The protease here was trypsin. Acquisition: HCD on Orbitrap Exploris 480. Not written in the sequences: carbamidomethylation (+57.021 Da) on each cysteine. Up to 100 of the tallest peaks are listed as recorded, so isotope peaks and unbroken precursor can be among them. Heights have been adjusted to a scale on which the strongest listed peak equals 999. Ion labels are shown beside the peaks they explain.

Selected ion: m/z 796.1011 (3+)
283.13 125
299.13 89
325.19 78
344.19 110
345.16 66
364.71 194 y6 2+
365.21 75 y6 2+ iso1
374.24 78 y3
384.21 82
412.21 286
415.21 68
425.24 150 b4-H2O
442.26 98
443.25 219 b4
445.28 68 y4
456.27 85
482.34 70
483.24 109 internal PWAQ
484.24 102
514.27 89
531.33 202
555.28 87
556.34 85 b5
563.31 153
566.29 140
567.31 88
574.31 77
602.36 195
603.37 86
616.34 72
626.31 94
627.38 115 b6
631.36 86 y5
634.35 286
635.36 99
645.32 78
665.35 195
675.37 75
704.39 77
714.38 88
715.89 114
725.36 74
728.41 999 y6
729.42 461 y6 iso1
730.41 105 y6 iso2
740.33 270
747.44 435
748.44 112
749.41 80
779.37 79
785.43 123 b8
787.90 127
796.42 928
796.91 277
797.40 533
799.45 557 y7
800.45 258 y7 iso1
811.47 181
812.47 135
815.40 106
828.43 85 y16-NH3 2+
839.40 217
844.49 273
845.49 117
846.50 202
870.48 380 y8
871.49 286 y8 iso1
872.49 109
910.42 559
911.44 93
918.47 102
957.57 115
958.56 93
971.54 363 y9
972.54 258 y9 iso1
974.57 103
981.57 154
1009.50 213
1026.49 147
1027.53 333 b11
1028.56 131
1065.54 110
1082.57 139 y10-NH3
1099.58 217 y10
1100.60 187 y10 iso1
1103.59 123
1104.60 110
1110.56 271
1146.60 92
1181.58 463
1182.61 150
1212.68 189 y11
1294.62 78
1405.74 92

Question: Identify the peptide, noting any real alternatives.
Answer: VITEIASAANGFLQTAAPWAQVK (confidence 90%)
Looks chimeric with: RVLIVDDVASSGDTLELATALAR, 3+, precursor 795.77. Ions: y6 602.36, b7 811.47, y8 844.49, y9 957.57, b9 981.57